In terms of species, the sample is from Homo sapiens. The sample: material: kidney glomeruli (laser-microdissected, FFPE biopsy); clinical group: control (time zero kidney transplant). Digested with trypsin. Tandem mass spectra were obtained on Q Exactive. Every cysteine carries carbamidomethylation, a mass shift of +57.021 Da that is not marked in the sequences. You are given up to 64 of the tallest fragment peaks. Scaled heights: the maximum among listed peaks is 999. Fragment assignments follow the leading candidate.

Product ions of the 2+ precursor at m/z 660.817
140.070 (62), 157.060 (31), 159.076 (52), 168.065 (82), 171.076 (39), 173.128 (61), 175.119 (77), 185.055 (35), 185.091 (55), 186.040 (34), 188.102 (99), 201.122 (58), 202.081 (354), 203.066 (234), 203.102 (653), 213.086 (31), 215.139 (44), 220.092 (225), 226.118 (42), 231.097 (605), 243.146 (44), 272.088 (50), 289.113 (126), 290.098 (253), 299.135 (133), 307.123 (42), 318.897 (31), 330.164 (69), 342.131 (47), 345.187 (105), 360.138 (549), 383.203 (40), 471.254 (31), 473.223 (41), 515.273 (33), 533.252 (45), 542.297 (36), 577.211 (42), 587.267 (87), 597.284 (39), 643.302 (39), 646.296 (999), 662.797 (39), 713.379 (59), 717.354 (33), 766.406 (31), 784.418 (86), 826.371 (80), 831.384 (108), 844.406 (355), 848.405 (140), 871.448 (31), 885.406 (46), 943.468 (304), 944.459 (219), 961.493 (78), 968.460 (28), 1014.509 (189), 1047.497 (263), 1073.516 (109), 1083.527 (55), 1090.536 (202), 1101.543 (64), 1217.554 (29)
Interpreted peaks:
| m/z | ion |
|---|---|
| 159.08 | internal AS |
| 202.08 | y2-H2O |
| 203.07 | y2-NH3 |
| 203.10 | a2 |
| 213.09 | b2-H2O |
| 220.09 | y2 |
| 231.10 | b2 |
| 243.15 | internal NK |
| 289.11 | y3-H2O |
| 290.10 | y3-NH3 |
| 307.12 | y3 |
| 342.13 | b3-H2O |
| 360.14 | b3 |
| 471.25 | internal NKEV |
| 473.22 | b4 |
| 587.27 | b5 |
| 831.38 | y8-NH3 |
| 844.41 | b7 |
| 848.41 | y8 |
| 943.47 | b8 |
| 944.46 | y9-NH3 |
| 961.49 | y9 |
| 1014.51 | b9 |
| 1073.52 | y10-NH3 |
| 1083.53 | b10-H2O |
| 1090.54 | y10 |
| 1101.54 | b10 |
Plausible peptides:
1. TEELNKEVASNS: 99%
Formula: C53H89N15O24
Monoisotopic mass: 1319.6205 Da
Explained intensity: 63%
Organism: Homo sapiens
Neutral mass: 1319.619 Da